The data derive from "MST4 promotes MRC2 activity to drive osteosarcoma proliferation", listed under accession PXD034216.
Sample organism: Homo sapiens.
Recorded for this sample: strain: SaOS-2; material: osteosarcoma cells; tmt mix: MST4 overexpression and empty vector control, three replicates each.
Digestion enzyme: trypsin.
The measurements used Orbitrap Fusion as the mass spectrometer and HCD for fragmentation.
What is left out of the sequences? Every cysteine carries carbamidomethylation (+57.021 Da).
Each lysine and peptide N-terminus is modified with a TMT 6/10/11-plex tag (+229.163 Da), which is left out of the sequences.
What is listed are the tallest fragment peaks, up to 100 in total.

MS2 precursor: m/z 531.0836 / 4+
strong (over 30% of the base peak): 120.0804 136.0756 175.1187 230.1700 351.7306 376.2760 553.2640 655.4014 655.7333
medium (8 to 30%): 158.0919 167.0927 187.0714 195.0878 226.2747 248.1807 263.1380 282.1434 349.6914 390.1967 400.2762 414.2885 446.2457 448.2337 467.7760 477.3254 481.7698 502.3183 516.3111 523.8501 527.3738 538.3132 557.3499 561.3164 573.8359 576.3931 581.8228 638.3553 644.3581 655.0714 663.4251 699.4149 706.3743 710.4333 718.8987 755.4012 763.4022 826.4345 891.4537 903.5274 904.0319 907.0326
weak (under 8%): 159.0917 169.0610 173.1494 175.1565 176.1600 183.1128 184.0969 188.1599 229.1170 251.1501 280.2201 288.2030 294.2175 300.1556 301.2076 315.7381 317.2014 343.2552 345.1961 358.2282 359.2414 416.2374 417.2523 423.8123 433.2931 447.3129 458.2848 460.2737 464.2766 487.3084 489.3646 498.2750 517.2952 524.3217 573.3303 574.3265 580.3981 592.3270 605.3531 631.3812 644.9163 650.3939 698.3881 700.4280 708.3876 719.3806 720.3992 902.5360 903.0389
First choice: KDMEIAELKK, 90%
Elemental formula: C84[13C]16H173N17[15N]4O25S
Theoretical neutral mass: 2120.3050 Da
Precursor mass error: +0.1 ppm
Taxon: Homo sapiens
Neutral mass: 2120.305 Da
Order taken from the database: L8-K9
Fragment ions:
intact tag	230.1700
y1	376.2760
b2 2+	351.7306
b4 2+	481.7698
b7 2+	638.3553
y5 2+	523.8501
y8 2+	710.4333
b5 2+	538.3132
b6 2+	573.8359
b3 2+	417.2523
y6 2+	580.3981
y3 2+	423.8123
b1 2+	294.2175
y7 2+	644.9163